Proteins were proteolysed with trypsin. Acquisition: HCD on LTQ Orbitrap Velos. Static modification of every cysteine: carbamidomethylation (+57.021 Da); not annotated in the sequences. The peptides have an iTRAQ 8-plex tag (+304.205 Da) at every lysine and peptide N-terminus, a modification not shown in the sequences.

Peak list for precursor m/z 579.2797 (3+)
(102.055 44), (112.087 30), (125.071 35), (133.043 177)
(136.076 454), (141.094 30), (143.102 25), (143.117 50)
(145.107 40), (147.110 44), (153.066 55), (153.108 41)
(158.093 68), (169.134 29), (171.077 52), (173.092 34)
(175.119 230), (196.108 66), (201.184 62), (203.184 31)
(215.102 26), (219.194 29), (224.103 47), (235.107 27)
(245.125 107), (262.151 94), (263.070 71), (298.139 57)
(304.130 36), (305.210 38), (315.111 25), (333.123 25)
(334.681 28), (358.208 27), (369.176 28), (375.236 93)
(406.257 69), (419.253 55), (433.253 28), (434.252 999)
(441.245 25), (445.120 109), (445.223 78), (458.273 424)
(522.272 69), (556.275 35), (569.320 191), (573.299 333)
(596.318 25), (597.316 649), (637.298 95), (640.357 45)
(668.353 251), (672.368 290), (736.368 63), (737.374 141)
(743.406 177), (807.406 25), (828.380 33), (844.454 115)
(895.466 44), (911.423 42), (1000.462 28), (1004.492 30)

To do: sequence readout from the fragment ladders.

The 3+ precursor at m/z 579.2797 corresponds to a neutral mass of 1734.817 Da.

y series (read from the C-terminus; start 19.018, water plus a proton):
y1 175.119: +156.101 = R
y2 262.151: +87.032 = S
y3 375.236: +113.085 = L/I
y4 522.272: +147.036 = M(+15.99)
y5 637.298: +115.026 = D
y6 736.368: +99.070 = V
y7 807.406: +71.038 = A
The whole peptide (MH+) lies 928.42 above the last y ion, matching an unread stretch

From a start of one proton (1.007), the b ions read from the N-terminal end:
b1 434.252: +433.245 = E with the terminal +304.21
b2 597.316: +163.064 = Y
b3 668.353: +71.037 = A
b4 828.380: +160.027 = C(+57.02)
b6 1000.462: +172.082 = a gap that may be A + T (this step gives no order)

Joining the ladders at b 828.380 and y 807.406: 101.05 = T

For the matched peptide, EYACTAVDM(ox)ISR, the calculated mass is 1734.822 Da. The ladders do not distinguish L from I.

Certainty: 0.99
Explained peaks:
ion	m/z
imm E	102.055
imm R-NH3	112.087
imm C(cam)	133.043
imm Y	136.076
y1-NH3	158.093
internal TA	173.092
y1	175.119
internal VD	215.102
internal YA	235.107
y2-NH3	245.125
y2	262.151
internal DM(ox)	263.070
intact tag	305.210
internal ACT-H2O	315.111
internal ACT	333.123
y3-NH3	358.208
y3	375.236
a1	406.257
b1	434.252
y4-CH4SO	458.273
y4	522.272
a2	569.320
y5-CH4SO	573.299
b2	597.316
y5	637.298
a3	640.357
b3	668.353
y6-CH4SO	672.368
y6	736.368
y7-CH4SO	743.406
y7	807.406
b4	828.380
y8-CH4SO	844.454
b5-H2O	911.423
b6	1000.462
y9-CH4SO	1004.492